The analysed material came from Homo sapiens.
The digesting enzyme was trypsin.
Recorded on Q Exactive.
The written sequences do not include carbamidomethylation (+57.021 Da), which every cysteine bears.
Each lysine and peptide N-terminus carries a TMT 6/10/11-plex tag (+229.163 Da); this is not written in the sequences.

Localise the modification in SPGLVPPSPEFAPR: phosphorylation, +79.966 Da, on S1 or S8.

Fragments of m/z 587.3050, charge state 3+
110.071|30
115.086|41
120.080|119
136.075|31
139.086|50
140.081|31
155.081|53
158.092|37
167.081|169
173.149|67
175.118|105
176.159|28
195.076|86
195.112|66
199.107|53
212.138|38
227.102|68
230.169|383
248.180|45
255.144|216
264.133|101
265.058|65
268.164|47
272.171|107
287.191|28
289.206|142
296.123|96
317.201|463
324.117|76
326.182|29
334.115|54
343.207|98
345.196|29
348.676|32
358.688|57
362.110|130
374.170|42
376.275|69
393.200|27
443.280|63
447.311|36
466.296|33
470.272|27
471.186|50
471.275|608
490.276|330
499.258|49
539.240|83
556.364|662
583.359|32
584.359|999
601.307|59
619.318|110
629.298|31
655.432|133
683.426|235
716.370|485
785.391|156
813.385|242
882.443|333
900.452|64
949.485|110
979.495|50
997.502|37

It sits on S8: SPGLVPPS[Phospho]PEFAPR. A fit to b1 at 317.201, b3 at 471.275 and b4 at 584.359 is obtained with S8 and not with S1.

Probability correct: 0.99
Fragment matches:
* 584.359 = b4
* 556.364 = a4
* 471.275 = b3
* 716.370 = y6
* 317.201 = b1
* 230.169 = cleaved tag
* 882.443 = y8-H3PO4
* 490.276 = y4
* 683.426 = b5
* 255.144 = y2-NH3
* 785.391 = y7-H3PO4
* 289.206 = a1
* 655.432 = a5
* 362.110 = int. PPS[Phospho]
* 120.080 = immonium F
* 619.318 = y5
* 272.171 = y2
* 175.118 = y1
* 343.207 = y3
* 539.240 = y9^2+
* 227.102 = int. PE
* 195.112 = int. PP
* 265.058 = int. PS[Phospho]
* 443.280 = a3
* 601.307 = y5-H2O
* 358.688 = y6^2+
* 155.081 = int. PG
* 199.107 = int. PE-CO
* 979.495 = y9-H3PO4
* 268.164 = int. PGL
* 374.170 = int. PEF
* 158.092 = y1-NH3
* 326.182 = y3-NH3
* 393.200 = y7-H3PO4^2+